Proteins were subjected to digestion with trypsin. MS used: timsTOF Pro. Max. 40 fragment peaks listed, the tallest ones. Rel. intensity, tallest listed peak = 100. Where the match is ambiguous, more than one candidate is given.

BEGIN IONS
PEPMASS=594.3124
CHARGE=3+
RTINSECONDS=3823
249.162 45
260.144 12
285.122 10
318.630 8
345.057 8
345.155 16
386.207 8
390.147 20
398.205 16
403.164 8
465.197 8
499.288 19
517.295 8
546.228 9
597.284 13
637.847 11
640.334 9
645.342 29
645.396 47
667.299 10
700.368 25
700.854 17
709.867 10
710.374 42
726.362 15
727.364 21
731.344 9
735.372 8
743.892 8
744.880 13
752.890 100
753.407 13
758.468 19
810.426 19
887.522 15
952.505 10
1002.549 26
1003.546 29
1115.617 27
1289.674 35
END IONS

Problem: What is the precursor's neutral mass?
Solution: It comes to 1779.915 Da, via (m/z − 1.00728) × 3.

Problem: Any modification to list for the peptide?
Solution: Yes, propionamide on C5.

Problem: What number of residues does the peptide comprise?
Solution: 14 residues long.

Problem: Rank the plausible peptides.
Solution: YISQC[Propionamide]IDEIKQELK
Assignment confidence: firm, 99%
Also possible: none in contention

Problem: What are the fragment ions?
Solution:
249.162  a2
386.207  int KQE
390.147  int SQC[Propionamide]
403.164  int C[Propionamide]ID
499.288  y4-H2O
517.295  y4
645.342  y10++
645.396  y5
700.368  y11-H2O++
700.854  y11-NH3++
743.892  y12-H2O++
752.890  y12++
758.468  y6
887.522  y7
1002.549  y8
1003.546  y8 isotope
1115.617  y9
1289.674  y10

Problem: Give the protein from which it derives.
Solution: AP-3 complex subunit delta-1 (AP3D1, O14617), residues 35 to 48.

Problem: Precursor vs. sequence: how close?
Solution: The expected m/z is 594.3098, making the error +4.3 ppm.

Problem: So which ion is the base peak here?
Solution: The signal at m/z 752.890 is annotated y12++: the last 12 residues (SQCIDEIKQELK), charge 2+.

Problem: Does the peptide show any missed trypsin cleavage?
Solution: No cut occurred after K10, so the count is 1.